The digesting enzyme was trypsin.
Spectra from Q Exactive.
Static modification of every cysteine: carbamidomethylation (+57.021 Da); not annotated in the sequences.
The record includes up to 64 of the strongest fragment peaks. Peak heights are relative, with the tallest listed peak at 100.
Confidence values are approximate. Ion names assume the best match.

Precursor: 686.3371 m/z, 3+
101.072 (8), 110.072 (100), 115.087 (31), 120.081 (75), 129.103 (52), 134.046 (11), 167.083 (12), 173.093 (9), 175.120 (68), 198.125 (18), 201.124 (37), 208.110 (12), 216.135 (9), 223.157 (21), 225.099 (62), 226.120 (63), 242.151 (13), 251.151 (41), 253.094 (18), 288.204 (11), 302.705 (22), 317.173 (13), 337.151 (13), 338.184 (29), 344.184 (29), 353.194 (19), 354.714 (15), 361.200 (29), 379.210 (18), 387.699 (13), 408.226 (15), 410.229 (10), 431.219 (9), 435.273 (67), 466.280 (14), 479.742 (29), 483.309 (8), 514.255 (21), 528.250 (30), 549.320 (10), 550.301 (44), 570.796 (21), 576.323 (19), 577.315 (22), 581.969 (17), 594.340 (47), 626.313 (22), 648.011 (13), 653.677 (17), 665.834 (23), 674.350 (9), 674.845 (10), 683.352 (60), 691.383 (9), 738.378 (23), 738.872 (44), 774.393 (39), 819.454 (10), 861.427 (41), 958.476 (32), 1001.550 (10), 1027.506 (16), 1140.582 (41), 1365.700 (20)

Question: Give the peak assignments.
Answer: {"175.120": "y(1)", "288.204": "y(2)", "435.273": "y(3)", "550.301": "y(4)", "344.184": "y(5)^2", "774.393": "y(6)", "387.699": "y(6)^2", "861.427": "y(7)", "431.219": "y(7)^2", "958.476": "y(8)", "479.742": "y(8)^2", "216.135": "b(2)", "353.194": "b(3)", "466.280": "b(4)", "594.340": "b(5)", "819.454": "b(7)", "410.229": "b(7)^2", "1027.506": "y(9)-98", "514.255": "y(9)-98^2", "1140.582": "y(10)-98", "570.796": "y(10)-98^2", "1365.700": "y(12)-98", "683.352": "y(12)-98^2", "198.125": "b(2)-18", "576.323": "b(5)-18", "577.315": "b(5)-17", "1001.550": "b(9)-98", "653.677": "prec-98^3", "223.157": "int HL-28", "225.099": "int SH", "226.120": "int QP", "242.151": "int LQ", "251.151": "int HL", "253.094": "int HD", "338.184": "int SHL", "379.210": "int HLQ", "101.072": "Q immonium", "110.072": "H immonium", "120.081": "F immonium"}

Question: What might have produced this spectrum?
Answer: KSHLQPQLS(ph)PSSHDFLR (very strong)

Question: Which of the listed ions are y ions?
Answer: y1, y2, y3, y4, y5, y6, y7 and y8.

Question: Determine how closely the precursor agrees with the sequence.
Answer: +0.2 ppm, based on a calculated m/z of 686.3370.